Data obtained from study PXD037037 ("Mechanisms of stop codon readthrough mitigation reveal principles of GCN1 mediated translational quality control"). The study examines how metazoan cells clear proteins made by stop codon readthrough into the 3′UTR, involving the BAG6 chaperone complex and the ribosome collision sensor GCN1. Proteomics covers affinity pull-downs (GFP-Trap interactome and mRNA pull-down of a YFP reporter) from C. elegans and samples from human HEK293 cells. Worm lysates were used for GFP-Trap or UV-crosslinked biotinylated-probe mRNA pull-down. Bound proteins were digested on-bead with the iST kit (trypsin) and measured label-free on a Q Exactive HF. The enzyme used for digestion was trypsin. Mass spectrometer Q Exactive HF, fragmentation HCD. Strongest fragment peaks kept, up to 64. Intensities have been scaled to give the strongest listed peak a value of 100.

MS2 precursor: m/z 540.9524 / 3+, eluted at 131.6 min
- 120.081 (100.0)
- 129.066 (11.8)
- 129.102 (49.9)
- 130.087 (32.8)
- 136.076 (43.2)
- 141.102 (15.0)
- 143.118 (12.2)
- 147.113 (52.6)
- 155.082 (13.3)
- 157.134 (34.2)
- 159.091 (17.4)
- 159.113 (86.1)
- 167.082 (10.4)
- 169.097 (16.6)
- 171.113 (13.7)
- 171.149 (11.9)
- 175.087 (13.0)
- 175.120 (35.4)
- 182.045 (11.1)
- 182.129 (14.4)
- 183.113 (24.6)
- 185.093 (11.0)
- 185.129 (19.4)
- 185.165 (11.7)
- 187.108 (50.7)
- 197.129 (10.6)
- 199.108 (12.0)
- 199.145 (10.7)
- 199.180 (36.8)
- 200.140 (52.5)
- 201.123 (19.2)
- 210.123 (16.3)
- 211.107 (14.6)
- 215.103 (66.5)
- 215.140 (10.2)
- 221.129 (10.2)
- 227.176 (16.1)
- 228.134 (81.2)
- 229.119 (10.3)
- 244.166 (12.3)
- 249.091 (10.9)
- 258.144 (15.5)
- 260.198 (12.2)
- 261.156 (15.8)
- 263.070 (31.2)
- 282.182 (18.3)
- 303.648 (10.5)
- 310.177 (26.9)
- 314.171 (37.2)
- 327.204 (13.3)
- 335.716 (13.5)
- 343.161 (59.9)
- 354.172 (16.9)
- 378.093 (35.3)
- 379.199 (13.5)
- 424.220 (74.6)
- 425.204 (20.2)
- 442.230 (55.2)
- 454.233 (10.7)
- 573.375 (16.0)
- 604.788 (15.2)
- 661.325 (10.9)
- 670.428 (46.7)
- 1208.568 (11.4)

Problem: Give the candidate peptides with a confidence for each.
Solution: SVILWDVRDFENK (prob. 0.99)

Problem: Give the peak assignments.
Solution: {"imm(F)": 120.081, "y1-H2O": 129.102, "y1-NH3": 130.087, "y1": 147.113, "imm(W)": 159.091, "a2": 159.113, "b2-H2O": 169.097, "b2": 187.108, "y2": 261.156, "b3-H2O": 282.182, "y7^2": 454.233, "y9^2": 604.788, "y10^2": 661.325, "y9": 1208.568}

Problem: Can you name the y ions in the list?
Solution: y1, y2, y7, y9 and y10.